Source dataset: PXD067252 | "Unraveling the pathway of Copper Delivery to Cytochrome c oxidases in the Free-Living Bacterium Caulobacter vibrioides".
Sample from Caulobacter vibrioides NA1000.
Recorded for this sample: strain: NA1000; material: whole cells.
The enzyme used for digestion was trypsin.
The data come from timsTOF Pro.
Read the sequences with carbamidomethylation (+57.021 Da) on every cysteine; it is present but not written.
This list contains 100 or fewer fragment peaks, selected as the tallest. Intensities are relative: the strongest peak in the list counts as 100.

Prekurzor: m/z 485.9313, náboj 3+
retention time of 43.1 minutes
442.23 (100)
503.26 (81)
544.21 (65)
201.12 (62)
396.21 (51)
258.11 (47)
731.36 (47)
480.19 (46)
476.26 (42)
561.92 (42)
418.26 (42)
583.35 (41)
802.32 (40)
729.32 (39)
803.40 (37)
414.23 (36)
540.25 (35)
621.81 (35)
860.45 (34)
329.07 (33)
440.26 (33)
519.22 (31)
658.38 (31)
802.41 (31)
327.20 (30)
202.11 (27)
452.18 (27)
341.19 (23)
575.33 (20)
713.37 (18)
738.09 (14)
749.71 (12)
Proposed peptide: ALADAIVADLEAQR (highly likely, 90%)
PTMs: none
Mass error: -0.6 ppm
Explained intensity: 24%
Cleavages seen: 4 of 13
Source protein: Heme chaperone HemW (CCNA_00144, A0A0H3C631)
Taxon: Caulobacter vibrioides
Observed mass: 1454.772 Da
Order taken from the database: A1-A5, I6-V7, D9-L10, E11-R14
What each peak is: 442.23 [b5]; 503.26 [y4]; 258.11 [int ADA]; 731.36 [y6]; 802.41 [y7]